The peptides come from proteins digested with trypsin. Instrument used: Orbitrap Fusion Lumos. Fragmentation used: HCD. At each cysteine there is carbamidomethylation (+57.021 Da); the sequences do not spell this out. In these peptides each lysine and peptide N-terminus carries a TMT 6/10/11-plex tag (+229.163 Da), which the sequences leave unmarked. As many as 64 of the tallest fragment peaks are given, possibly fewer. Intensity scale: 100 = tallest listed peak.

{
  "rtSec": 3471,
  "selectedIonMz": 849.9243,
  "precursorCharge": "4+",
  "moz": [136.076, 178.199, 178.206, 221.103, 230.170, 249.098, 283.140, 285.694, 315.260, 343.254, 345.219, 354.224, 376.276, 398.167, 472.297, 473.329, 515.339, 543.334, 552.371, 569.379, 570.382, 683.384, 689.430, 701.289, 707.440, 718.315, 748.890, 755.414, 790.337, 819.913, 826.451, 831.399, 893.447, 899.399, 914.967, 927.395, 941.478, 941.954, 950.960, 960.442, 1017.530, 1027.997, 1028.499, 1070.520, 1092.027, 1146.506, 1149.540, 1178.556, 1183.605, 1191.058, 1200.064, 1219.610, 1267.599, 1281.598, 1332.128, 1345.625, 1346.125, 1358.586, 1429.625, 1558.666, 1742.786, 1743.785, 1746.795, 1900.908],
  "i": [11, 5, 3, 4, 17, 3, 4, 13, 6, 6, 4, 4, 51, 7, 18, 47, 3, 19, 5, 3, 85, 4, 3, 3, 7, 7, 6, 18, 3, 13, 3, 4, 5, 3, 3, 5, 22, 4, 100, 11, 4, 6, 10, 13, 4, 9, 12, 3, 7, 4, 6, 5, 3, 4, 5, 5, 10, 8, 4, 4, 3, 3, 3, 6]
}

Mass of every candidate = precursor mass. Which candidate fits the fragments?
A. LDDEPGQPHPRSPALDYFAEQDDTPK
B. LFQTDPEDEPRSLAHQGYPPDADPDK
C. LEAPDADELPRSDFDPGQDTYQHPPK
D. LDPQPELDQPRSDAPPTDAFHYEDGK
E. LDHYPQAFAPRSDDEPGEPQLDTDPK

C
Matched b and y fragment ions: 3 for A, 3 for B, 25 for C, 3 for D and 3 for E.

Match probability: 99%
Identified fragments: {"y1+": 376.276, "y2+": 473.329, "y3+": 570.382, "y3++": 285.694, "y4+": 707.440, "y4++": 354.224, "y11++": 748.890, "b1+": 343.254, "b2+": 472.297, "b3+": 543.334, "b5+": 755.414, "b6+": 826.451, "b7+": 941.478, "b8+": 1070.520, "b9+": 1183.605, "b13++": 819.913, "b14++": 893.447, "b15+": 1900.908, "b15++": 950.960, "b17++": 1027.997, "b18++": 1092.027, "b19++": 1149.540, "b20++": 1200.064, "b21++": 1281.598, "b22++": 1345.625, "y3-H2O+": 552.371, "y4-H2O+": 689.430, "y19-H2O++": 1219.610, "b15-H2O++": 941.954, "b20-H2O++": 1191.058, "a1+": 315.260, "a3+": 515.339, "internal-PGQ": 283.140, "internal-DPGQ": 398.167, "internal-PRSDFD": 718.315, "imm(Y)": 136.076, "whole tag": 230.170, "b17++ isotope": 1028.499, "b22++ isotope": 1346.125}